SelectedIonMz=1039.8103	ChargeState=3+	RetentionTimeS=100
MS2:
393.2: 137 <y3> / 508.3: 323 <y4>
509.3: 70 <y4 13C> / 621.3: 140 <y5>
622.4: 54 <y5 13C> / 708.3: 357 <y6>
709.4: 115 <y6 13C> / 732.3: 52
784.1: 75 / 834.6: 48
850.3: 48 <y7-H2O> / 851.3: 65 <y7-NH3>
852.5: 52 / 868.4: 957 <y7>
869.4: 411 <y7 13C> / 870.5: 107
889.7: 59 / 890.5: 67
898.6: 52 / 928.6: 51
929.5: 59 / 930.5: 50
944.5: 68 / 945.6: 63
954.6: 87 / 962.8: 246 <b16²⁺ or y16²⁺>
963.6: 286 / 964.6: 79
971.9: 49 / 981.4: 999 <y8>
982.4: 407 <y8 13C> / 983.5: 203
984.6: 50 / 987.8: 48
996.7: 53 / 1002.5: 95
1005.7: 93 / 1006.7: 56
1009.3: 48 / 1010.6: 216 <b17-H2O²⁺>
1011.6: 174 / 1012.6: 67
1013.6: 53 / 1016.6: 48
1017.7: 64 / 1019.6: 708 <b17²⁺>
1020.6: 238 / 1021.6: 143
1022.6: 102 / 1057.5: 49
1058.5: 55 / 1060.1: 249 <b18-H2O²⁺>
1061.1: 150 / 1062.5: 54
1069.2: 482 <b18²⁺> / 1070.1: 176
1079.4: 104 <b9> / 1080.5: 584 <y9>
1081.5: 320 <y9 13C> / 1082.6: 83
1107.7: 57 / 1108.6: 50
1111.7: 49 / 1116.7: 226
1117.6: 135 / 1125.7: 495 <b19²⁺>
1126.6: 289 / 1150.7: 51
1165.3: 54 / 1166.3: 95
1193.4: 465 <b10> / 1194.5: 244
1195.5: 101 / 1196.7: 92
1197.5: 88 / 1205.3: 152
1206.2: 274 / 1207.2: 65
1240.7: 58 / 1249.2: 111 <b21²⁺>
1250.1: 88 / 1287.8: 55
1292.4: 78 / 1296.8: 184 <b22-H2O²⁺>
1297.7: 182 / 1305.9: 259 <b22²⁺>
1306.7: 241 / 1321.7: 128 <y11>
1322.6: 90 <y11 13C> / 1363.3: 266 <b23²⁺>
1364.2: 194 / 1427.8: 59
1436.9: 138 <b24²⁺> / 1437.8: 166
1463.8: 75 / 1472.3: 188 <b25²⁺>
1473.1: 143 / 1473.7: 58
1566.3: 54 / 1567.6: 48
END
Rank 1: YTEAQHDAYNPFETEQLVIC(+57.02)SLDFAR [99%]
Mods: carbamidomethylation on C20
Chemical formula: C138H201N35O46S
Calculated monoisotopic mass: 3116.4186 Da
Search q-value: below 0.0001
Order taken from the database: Y1-Y9, P11-E15, Q16-L17

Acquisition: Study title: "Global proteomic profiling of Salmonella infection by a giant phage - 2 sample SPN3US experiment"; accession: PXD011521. Digestion was done with trypsin. MS instrument: LTQ Orbitrap Velos. Fragment m/z values are accurate only to about 0.5.